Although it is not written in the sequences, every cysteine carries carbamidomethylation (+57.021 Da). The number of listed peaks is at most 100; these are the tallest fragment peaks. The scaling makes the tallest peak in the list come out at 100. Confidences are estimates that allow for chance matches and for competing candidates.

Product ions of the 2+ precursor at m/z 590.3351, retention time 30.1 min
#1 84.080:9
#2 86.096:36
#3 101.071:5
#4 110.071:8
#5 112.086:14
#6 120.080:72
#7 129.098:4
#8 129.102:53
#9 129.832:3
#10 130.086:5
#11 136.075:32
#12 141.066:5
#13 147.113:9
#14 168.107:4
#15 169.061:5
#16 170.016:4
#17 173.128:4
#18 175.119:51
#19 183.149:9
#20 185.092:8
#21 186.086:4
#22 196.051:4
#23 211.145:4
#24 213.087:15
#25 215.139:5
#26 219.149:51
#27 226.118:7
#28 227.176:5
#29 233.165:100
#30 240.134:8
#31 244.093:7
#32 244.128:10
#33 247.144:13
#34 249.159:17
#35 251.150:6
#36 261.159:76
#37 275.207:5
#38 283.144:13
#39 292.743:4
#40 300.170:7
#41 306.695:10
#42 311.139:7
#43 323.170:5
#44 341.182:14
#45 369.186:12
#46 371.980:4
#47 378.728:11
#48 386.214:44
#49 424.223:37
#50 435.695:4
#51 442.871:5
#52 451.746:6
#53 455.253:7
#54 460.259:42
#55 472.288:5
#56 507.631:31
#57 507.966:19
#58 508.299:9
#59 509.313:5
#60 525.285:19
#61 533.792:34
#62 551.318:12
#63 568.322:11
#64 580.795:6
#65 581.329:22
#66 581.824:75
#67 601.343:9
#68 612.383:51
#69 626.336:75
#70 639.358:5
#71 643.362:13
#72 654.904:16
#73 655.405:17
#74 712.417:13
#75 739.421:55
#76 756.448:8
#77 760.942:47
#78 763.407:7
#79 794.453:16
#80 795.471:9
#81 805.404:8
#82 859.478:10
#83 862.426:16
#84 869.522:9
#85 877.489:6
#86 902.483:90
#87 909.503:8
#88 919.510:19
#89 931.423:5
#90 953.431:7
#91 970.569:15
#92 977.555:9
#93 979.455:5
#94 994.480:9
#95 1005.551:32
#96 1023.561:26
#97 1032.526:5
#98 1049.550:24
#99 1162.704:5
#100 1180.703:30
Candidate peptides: {"LFYITRPNR": "very strong"}
Molecular formula: C55H86N16O13
Monoisotopic mass: 1178.6560 Da
Precursor error: -0.3 ppm
Share of listed intensity explained: 57%
Backbone bonds with an ion: 6 of 8
Measured neutral mass: 1178.656 Da
Assignments:
86.096 → L/I immonium
112.086 → R-NH3 immonium
120.080 → F immonium
136.075 → Y immonium
175.119 → y1
215.139 → internal IT
233.165 → a2
261.159 → b2
283.144 → internal FY-CO
311.139 → internal FY
369.186 → y3-NH3
378.728 → y6++
386.214 → y3
424.223 → b3
451.746 → y7-NH3++
460.259 → y7++
525.285 → y4-NH3
533.792 → y8++
581.329 → precursor-H2O++
581.824 → precursor-NH3++
626.336 → y5-NH3
643.362 → y5
739.421 → y6-NH3
756.448 → y6
794.453 → b6
902.483 → y7-NH3
919.510 → y7
977.555 → a8
1005.551 → b8
1049.550 → y8-NH3

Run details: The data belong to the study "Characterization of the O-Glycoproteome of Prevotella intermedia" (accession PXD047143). The sample was sourced from Prevotella intermedia ATCC 25611 = DSM 20706. Sample details: strain: ATCC 25611. Cleaved with trypsin. Acquired on Orbitrap Fusion Lumos.